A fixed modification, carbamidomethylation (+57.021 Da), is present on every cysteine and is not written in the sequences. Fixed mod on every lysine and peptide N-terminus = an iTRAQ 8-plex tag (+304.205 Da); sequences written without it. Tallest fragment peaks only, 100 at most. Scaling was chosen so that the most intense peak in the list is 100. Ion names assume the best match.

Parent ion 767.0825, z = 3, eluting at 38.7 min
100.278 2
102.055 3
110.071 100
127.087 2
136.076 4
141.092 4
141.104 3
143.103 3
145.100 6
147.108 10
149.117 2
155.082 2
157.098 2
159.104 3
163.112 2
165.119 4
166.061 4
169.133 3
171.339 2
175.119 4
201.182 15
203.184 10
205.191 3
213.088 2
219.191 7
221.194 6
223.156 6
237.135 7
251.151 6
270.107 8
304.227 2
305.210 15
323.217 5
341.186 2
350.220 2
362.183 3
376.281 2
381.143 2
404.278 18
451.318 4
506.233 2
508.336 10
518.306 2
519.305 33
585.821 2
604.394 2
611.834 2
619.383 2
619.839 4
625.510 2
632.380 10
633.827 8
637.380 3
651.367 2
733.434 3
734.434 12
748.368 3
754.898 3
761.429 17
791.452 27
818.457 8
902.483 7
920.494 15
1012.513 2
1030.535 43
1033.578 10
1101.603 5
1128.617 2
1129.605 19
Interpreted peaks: y1 +K = 451.318, y2 +G = 508.336, y3 +E = 637.380, y4 +P = 734.434, y5 +G = 791.452, y6 +E = 920.494, y7 +L = 1033.578, y8++ +H = 585.821, b1 +V = 404.278, b2 +D = 519.305, b3 +I = 632.380, b4 +E = 761.429, b5 +G = 818.457, b7 +PD = 1030.535, b8 +V = 1129.605, b9++ +H = 633.827, b11++ +LE = 754.898, y6-H2O = 902.483, b7-H2O = 1012.513, a1 = 376.281, a3 = 604.394, a4 = 733.434, a8 = 1101.603, int. GP-CO = 127.087, int. GP = 155.082, int. PD = 213.088, int. HL-CO = 223.156, int. VH = 237.135, int. HL = 251.151, int. GPD = 270.107, int. VHL = 350.220, Imm-E = 102.055, Imm-H = 110.071, intact tag = 305.210
Peptide call: VDIEGPDVHLEGPEGK
P(correct): 99%
Modified residues: only the fixed ones; Molecular formula: C87[13C]14H163N25[15N]2O33; Calculated monoisotopic mass: 2298.2317 Da; Mass error: -2.6 ppm; Protein match: AHNAK nucleoprotein (AHNAK, A0A452EQJ4); Neutral mass: 2298.226 Da; Residues whose order the peaks leave open: P6-D7

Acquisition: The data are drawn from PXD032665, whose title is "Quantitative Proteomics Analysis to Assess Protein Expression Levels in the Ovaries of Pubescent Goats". Sample: Capra hircus. The protein sample was treated with trypsin for digestion. The measurements were made on Q Exactive HF.